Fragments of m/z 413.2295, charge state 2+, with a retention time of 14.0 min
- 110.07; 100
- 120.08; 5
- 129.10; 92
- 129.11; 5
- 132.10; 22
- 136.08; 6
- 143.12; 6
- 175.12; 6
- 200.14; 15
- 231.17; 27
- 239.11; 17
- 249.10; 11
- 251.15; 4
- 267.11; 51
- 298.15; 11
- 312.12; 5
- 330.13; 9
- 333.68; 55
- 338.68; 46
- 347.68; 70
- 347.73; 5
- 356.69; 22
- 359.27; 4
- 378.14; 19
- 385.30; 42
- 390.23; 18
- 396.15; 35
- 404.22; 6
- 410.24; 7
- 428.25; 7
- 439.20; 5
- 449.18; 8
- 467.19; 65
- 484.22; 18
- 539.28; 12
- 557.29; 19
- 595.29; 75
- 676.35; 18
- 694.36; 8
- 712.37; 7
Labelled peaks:
132.10	y1
231.17	y2
359.27	y3
267.11	b2
396.15	b3
467.19	b4
595.29	b5
298.15	b5++
694.36	b6
347.68	b6++
249.10	b2-H2O
378.14	b3-H2O
449.18	b4-H2O
676.35	b6-H2O
338.68	b6-H2O++
239.11	a2
439.20	a4
404.22	parent-H2O++
200.14	AK internal
312.12	EEA-H2O internal
330.13	EEA internal
428.25	EAKV internal
110.07	Imm-H
Top hit: HEEAKVL (0.95)
PTMs: none
Calculated monoisotopic mass: 824.4392 Da
Matched intensity: 66%
Bond coverage: 5 of 6
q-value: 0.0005
Protein: Electron transfer flavoprotein subunit beta (DEACI_0459, A0A8S0X370)
Taxon: Acididesulfobacillus acetoxydans
Neutral mass: 824.444 Da
Stretches of unproven order: H1-E2

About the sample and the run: The sample material stems from Acididesulfobacillus acetoxydans. Sample conditions: strain: DSM 29876; material: cells; medium: anoxic basal medium with glycerol and yeast extract; time: mid-exponential phase; treatment: sulfate as electron acceptor (20 mM sulfate). Proteins were digested with trypsin. Data were collected with HCD fragmentation on Orbitrap Exploris 480.